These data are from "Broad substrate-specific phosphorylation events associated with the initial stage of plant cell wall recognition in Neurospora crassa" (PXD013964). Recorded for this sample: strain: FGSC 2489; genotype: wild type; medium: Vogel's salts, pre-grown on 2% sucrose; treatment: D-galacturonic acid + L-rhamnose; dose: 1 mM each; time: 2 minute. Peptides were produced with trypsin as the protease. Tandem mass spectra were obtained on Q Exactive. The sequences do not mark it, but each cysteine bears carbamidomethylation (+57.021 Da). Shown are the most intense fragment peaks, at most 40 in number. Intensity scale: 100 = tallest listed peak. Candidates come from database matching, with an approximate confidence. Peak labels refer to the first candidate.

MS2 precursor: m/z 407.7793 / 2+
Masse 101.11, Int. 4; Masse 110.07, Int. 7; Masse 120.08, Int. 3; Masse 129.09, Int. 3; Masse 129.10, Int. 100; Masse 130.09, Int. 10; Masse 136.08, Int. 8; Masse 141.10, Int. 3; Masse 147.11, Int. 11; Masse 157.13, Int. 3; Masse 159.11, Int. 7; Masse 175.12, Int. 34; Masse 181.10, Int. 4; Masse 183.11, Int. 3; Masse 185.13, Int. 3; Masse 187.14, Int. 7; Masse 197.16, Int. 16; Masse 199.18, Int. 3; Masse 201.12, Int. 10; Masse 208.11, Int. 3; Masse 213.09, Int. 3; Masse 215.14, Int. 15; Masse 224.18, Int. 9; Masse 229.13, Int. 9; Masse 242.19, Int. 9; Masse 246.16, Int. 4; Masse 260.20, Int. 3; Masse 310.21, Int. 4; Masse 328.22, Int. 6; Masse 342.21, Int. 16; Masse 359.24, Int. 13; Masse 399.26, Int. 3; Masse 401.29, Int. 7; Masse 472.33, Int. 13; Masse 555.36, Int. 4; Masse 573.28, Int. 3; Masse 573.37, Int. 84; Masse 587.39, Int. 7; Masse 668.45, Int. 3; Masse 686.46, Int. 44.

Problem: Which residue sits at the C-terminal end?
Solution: Arginine (R)

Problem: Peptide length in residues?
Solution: Peptide length = 7 residues.

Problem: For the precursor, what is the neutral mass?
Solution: Computed: 813.544 Da. Method: (m/z − 1.00728) × 2.

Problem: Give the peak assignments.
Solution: y(1) +R at 175.12; y(2) +A at 246.16; y(3) +L at 359.24; y(4) +I at 472.33; y(5) +T at 573.37; y(6) +L at 686.46; b(2) +KL at 242.19; y(2)-NH3 at 229.13; y(3)-NH3 at 342.21; y(5)-H2O at 555.36; y(6)-H2O at 668.45; b(2)-H2O at 224.18; a(1) at 101.11; parent-NH3++ at 399.26; LA-CO internal at 157.13; LA internal at 185.13; LT-CO internal at 187.14; LT internal at 215.14; LTI-H2O internal at 310.21; LTI internal at 328.22

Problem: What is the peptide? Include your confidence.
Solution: KLTILAR
Match confidence: high